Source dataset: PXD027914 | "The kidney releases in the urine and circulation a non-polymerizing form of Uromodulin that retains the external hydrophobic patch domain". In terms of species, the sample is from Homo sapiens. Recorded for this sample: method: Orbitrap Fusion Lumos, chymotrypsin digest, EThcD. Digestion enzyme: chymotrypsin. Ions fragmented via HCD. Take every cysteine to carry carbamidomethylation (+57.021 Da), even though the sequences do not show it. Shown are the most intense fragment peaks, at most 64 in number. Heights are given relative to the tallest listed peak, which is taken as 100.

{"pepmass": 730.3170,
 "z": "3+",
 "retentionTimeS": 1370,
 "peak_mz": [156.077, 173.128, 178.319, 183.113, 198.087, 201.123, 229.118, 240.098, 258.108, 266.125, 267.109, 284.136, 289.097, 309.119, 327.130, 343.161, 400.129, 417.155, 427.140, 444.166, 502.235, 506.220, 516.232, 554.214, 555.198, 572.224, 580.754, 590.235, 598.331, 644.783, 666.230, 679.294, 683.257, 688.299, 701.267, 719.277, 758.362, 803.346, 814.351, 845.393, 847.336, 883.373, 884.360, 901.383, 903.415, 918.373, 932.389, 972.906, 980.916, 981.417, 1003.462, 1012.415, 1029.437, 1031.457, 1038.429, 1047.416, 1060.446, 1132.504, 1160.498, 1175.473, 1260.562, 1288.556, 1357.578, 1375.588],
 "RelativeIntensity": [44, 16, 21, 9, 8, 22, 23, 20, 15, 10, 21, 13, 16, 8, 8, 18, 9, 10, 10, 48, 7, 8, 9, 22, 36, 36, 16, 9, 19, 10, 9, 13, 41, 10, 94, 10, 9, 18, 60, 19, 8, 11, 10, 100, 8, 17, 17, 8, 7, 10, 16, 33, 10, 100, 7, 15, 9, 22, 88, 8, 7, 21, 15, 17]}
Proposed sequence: LDNVRCSGEEQSLEQCQH (prob. 0.99)
Modifications: only the fixed ones
Calculated monoisotopic mass: 2187.9273 Da
Precursor error: +0.8 ppm
Explained intensity: 84%
Bond coverage: 15 of 17
Protein: CD5 antigen-like (CD5L, O43866)
Taxon: Homo sapiens
Observed mass: 2187.929 Da
Specificity: one end was not made by the enzyme
Stretches of unproven order: V4-R5, G8-E9
Assignments:
- y1+, 156.08
- a2+, 201.12
- b2+, 229.12
- internal-EQ-H2O, 240.10
- internal-EQ, 258.11
- y2-H2O+, 266.13
- y2-NH3+, 267.11
- y2+, 284.14
- internal-QC, 289.10
- b3+, 343.16
- internal-QCQ, 417.16
- y3-NH3+, 427.14
- y3+, 444.17
- y8-H2O++, 506.22
- b9++, 516.23
- y4-H2O+, 554.21
- y4-NH3+, 555.20
- y4+, 572.22
- b10++, 580.75
- b5+, 598.33
- b11++, 644.78
- b12-H2O++, 679.29
- y5-H2O+, 683.26
- b12++, 688.30
- y5+, 701.27
- b6+, 758.36
- y6+, 814.35
- b7+, 845.39
- y7-H2O+, 883.37
- y7-NH3+, 884.36
- y7+, 901.38
- y16++, 980.92
- y16++ M+1, 981.42
- a9+, 1003.46
- y8-NH3+, 1012.42
- y8+, 1029.44
- b9+, 1031.46
- y17++, 1038.43
- a10+, 1132.50
- b10+, 1160.50
- a11+, 1260.56
- b11+, 1288.56
- b12-H2O+, 1357.58
- b12+, 1375.59